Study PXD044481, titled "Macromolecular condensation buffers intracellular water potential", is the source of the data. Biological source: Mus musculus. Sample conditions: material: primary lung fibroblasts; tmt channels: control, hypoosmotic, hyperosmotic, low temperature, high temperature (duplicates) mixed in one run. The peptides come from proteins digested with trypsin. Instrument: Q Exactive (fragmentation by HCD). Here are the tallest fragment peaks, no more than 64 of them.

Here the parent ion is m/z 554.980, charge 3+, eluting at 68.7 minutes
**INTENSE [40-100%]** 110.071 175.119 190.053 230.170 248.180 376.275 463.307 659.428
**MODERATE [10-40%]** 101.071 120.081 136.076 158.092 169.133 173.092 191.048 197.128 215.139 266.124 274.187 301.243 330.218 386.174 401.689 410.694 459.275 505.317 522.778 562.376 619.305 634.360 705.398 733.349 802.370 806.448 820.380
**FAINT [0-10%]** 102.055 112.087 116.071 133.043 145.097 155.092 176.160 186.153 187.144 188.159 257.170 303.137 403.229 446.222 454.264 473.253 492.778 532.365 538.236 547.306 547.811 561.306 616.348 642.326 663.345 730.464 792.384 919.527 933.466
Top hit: [TMT6plex]-TQC[Carbamidomethyl]NSLAPVSK[TMT6plex], probability 0.99
From protein: Proline-rich protein 14 (Prr14, Q7TPN9)
Annotation:
ion	m/z
whole tag	230.17
y1	376.28
y2	463.31
y4	659.43
b5	820.38
y3	562.38
b2	459.28
b5-H2O	802.37
b4	733.35
imm(Q)	101.07
y4++	330.22
b3	619.31
b6	933.47
a5	792.38
y5	730.46
imm(C(cam))	133.04